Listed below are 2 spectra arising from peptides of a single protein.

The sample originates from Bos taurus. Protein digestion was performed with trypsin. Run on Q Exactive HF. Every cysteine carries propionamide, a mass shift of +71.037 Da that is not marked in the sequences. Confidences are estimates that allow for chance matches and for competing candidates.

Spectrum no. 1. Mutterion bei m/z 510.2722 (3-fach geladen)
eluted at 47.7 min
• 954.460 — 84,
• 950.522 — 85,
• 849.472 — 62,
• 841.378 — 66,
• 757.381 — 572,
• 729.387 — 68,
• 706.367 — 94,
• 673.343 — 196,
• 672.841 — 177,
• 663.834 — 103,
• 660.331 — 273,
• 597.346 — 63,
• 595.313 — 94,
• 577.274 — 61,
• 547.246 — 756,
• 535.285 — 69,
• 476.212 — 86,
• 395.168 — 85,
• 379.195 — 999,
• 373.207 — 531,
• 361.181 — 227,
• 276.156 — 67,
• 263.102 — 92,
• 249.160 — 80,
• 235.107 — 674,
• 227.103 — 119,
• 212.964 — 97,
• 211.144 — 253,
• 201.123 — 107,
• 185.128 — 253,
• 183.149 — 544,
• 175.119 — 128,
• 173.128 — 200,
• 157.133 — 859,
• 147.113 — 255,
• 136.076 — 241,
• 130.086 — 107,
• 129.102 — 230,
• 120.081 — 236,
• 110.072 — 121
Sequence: ALAADHTVYTLPEK, probability 0.99
Peak assignments: 110.07 is H immonium, 129.10 is y1-H2O, 130.09 is y1-NH3, 136.08 is Y immonium, 147.11 is y1, 157.13 is a2, 185.13 is b2, 276.16 is y2, 373.21 is y3, 395.17 is internal AADH, 535.29 is y9-H2O 2+, 663.83 is y12-H2O 2+, 672.84 is y12 2+, 673.34 is y12 2+ iso1, 729.39 is y13 2+, 849.47 is y7, 950.52 is y8

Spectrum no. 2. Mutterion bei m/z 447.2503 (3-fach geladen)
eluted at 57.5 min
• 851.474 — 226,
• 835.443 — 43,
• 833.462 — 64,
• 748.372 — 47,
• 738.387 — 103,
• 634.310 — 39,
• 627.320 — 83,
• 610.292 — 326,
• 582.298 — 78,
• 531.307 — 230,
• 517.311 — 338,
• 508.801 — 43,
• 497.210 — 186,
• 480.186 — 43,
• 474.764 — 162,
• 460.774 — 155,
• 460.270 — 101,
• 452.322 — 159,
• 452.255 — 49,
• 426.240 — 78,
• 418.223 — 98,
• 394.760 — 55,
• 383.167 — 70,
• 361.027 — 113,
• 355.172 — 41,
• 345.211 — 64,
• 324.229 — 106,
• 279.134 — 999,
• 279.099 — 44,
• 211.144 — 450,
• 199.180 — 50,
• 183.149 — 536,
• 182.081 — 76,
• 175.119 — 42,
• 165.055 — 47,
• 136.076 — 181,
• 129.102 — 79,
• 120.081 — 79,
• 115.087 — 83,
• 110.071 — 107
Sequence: SGTHNIKPLLPY, probability 0.99
Peak assignments: 110.07 is H immonium, 136.08 is Y immonium, 182.08 is y1, 183.15 is internal PL-CO, 211.14 is internal PL, 279.13 is y2, 324.23 is internal PLL, 355.17 is a4, 383.17 is b4, 418.22 is b8 2+, 452.32 is internal IKPL, 474.76 is b9 2+, 480.19 is b5-NH3, 497.21 is b5, 531.31 is b10 2+, 582.30 is a6, 610.29 is b6, 738.39 is b7, 835.44 is b8

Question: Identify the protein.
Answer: Zeta-crystallin (CRYZ, O97764).

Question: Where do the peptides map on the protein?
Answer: SGTHNIKPLLPY (56-67), ALAADHTVYTLPEK (107-120).

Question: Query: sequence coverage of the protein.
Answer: 26 of 330 residues covered (8%).